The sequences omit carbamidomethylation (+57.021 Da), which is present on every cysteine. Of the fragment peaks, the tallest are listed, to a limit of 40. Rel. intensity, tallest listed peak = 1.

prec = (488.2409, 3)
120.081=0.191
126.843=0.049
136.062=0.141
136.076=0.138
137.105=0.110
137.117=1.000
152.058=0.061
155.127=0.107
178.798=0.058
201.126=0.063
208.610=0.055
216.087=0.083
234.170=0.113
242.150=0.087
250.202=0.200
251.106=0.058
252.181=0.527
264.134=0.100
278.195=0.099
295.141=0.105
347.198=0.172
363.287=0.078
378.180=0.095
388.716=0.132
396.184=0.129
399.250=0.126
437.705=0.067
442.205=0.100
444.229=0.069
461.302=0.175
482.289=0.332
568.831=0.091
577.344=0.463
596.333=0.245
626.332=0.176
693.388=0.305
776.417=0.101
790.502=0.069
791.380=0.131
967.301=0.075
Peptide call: IK[+8.0142]LQT[+79.9663]PNT[+79.9663]FPK[+8.0142]
Confidence in the match: high, 99%
Other possibilities: -
Precursor mass error: +0.3 ppm; Share of listed intensity explained: 60%; From protein: Nucleolar and coiled-body phosphoprotein 1 (NOLC1, Q14978); Protein positions: 603-613; Precursor neutral mass: 1461.701 Da
What each peak is:
155.127,y1+
252.181,y2+
399.250,y3+
396.184,y6++
250.202,b2+
363.287,b3+
137.117,y1-H2O+
234.170,y2-H2O+
482.289,y4-H3PO4+
596.333,y5-H3PO4+
693.388,y6-H3PO4+
347.198,y6-H3PO4++
437.705,y7-H3PO4++
626.332,y10-H3PO4++
242.150,internal LQ
120.081,imm F

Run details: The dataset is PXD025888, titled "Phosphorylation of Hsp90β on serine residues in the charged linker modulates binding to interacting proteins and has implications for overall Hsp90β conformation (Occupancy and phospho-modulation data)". Species: Homo sapiens. Measured on Orbitrap Fusion.